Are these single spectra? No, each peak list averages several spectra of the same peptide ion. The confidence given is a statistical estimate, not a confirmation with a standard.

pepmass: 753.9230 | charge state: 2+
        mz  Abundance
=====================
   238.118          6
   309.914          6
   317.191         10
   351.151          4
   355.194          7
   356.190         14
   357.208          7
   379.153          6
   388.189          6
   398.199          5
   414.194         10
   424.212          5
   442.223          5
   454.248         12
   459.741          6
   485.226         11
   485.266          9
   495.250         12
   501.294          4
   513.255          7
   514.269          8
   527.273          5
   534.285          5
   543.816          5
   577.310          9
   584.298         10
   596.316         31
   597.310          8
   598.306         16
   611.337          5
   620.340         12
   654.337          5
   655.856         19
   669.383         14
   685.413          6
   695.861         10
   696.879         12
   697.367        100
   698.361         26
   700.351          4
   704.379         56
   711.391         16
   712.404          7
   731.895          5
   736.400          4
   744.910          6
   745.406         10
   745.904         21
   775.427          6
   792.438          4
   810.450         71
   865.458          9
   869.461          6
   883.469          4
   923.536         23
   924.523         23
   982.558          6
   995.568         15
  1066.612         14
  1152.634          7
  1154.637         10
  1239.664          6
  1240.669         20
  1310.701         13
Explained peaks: y3 317.191, y4 454.248, y6 596.316, y9 923.536, y12 1152.634, y13 1239.664, y13^2+ 620.340, y14 1310.701, y14^2+ 655.856, y15^2+ 704.379, b4 355.194, b5 442.223, b6 513.255, b7 584.298, b8 697.367, b9 810.450, b11 982.558, y13-18^2+ 611.337, y15-17^2+ 695.861, b5-18 424.212, b6-18 495.250, b9-18 792.438, a6 485.266, a8 669.383, precursor-18^2+ 744.910, precursor-17^2+ 745.406, internal LTAA 357.208, internal PASSA 414.194, internal PASSAA 485.226, y6 isotope 597.310, b8 isotope 698.361
Hits:
#1 VPASSAALLTAAHAAR - 99%
Chemical formula: C65H111N21O20
Calculated monoisotopic mass: 1505.8314 Da
Matched intensity: 64%
Bond coverage: 13 of 15
Order taken from the database: A14-R16

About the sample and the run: Taxon: Zea mays. The experiment used CID for fragmentation.